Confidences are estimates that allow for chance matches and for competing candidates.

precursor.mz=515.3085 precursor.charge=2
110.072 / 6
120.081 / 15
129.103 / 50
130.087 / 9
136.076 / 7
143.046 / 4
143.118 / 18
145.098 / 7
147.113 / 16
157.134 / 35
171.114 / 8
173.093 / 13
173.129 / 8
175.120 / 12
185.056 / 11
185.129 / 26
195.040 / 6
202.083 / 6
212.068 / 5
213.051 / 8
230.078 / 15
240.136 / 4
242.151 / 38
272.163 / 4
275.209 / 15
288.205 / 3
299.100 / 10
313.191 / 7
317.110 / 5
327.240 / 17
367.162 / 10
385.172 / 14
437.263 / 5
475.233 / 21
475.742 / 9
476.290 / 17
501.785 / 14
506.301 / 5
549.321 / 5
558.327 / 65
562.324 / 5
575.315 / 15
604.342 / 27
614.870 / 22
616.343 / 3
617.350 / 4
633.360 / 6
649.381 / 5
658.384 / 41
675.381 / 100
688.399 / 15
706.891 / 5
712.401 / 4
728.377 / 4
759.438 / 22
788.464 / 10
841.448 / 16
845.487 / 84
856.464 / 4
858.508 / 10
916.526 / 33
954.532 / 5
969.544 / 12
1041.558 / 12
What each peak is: 175.120 y1 +R, 288.205 y2 +L, 604.342 y5 +QST, 675.381 y6 +A, 788.464 y7 +I, 845.487 y8 +G, 916.526 y9 +A, 185.129 b2 +LA, 242.151 b3 +G, 157.134 a2, 506.301 p-18^2+, 313.191 IAQ internal
Sequence: LAGIAQSTLR (prob. 0.99)
Mods: none; Explained intensity: 37%; Bond coverage: 7 of 9; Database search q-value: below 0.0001; Protein: Helix-turn-helix domain-containing protein (GFC01_15400, A0A6N7IVM0); Protein positions: 24-33; Neutral mass: 1028.602 Da

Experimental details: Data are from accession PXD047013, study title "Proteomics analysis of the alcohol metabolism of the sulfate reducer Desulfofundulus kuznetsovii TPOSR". The sample analysed here came from Desulfofundulus sp. TPOSR. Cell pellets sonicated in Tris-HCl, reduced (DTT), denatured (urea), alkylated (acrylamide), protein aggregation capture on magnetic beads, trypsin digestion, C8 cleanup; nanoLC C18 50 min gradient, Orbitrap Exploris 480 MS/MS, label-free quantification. Recorded for this sample: strain: TPOSR (DSM 110707); genome: GCF_011393055.1; material: cells; treatment: lactate (20 mM) as electron donor; time: mid-exponential phase. Proteins were subjected to digestion with trypsin. The spectra come from Orbitrap Exploris 480, and fragmentation was by HCD.